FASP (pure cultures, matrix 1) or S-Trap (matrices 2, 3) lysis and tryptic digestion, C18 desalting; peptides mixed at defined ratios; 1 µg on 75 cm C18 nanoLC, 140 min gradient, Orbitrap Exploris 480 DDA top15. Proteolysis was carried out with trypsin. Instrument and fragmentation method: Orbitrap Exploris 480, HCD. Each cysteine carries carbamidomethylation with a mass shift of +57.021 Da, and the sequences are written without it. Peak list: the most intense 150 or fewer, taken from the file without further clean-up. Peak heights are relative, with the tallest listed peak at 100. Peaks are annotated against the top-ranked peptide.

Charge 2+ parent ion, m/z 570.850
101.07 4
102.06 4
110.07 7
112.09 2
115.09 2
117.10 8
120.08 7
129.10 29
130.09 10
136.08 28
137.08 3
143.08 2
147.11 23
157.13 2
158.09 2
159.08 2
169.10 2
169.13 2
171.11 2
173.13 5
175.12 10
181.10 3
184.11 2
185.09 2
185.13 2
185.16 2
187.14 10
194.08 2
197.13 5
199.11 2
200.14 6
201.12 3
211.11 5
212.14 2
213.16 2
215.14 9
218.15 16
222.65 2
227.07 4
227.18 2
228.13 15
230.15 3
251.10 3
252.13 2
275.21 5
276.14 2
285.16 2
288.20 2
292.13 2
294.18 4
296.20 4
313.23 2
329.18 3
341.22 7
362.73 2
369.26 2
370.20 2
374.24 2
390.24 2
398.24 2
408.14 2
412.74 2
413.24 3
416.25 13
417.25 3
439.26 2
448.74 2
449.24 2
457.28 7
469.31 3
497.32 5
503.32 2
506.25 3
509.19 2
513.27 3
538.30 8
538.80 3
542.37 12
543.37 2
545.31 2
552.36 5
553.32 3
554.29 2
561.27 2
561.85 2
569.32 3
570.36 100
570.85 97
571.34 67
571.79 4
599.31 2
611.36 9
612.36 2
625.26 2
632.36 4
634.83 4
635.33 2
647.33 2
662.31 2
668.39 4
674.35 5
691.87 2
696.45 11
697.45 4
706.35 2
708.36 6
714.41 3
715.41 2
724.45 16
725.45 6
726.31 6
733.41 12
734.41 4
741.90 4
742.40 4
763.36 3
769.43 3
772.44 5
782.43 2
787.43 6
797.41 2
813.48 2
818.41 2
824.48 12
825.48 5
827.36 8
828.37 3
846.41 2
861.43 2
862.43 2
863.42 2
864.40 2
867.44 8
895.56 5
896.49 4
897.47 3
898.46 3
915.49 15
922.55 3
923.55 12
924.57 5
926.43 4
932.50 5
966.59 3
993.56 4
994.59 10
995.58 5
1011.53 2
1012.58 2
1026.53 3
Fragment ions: 147.11 [y1 +K], 218.15 [y2 +A], 374.24 [y4 +GV], 772.44 [y8], 213.16 [b2 +VL], 369.26 [b3 +R], 668.39 [b6 +PAM], 824.48 [b8 +VG], 412.74 [b8++], 923.55 [b9 +V], 994.59 [b10 +A], 129.10 [y1-H2O], 130.09 [y1-NH3], 200.14 [y2-H2O], 201.12 [y2-NH3], 185.16 [a2], 895.56 [a9], 966.59 [a10], 561.85 [precursor-H2O++], 570.85 [precursor++], 112.09 [imm. R-NH3], 825.48 [b8 isotope], 995.58 [b10 isotope]
Peptide: VLRPAMVGVAK
Confidence in the match: 99%
Modified residues: none
Backbone bonds with an ion: 7 of 10
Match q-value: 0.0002
Neutral mass: 1139.685 Da
Residues the ladder does not order: V1-L2, P4-M6